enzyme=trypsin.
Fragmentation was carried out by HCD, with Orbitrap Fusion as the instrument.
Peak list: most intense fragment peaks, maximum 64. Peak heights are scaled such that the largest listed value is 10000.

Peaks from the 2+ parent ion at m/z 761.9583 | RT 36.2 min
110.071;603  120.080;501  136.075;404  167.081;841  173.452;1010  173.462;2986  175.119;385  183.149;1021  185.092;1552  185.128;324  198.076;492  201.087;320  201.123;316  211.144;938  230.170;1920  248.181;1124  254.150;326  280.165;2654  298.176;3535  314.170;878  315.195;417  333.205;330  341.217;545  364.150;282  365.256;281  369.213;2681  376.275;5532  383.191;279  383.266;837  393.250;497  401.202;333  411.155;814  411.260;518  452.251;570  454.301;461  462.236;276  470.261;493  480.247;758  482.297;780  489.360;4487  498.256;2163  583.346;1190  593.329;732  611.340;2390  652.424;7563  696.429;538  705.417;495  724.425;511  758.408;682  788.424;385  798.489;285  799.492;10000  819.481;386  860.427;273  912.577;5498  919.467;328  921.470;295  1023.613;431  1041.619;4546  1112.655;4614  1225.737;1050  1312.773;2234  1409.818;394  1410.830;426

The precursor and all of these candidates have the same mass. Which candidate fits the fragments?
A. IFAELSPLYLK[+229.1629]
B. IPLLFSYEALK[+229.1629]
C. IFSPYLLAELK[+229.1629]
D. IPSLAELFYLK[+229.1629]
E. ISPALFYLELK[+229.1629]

D (IPSLAELFYLK[+229.1629]). b and y ions with a match: 6 for A, 6 for B, 4 for C, 17 for D and 10 for E.

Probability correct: 99%
Matched peaks: 376.275 [y1 +K[+229.1629]], 489.360 [y2 +L], 652.424 [y3 +Y], 799.492 [y4 +F], 912.577 [y5 +L], 1041.619 [y6 +E], 1112.655 [y7 +A], 1225.737 [y8 +L], 1312.773 [y9 +S], 1409.818 [y10 +P], 705.417 [y10^2], 211.144 [b2 +IP], 298.176 [b3 +S], 411.260 [b4 +L], 482.297 [b5 +A], 611.340 [b6 +E], 724.425 [b7 +L], 1023.613 [y6-H2O], 280.165 [b3-H2O], 393.250 [b4-H2O], 593.329 [b6-H2O], 183.149 [a2], 383.266 [a4], 454.301 [a5], 583.346 [a6], 696.429 [a7], 167.081 [int(PS-H2O)], 185.092 [int(PS)], 185.128 [int(LA)], 201.087 [int(AE)], 201.123 [int(SL)], 314.170 [int(LAE)], 369.213 [int(PSLA)], 401.202 [int(SLAE)], 498.256 [int(PSLAE)], 120.080 [imm(F)], 136.075 [imm(Y)], 230.170 [cleaved tag], 1410.830 [y10 iso1]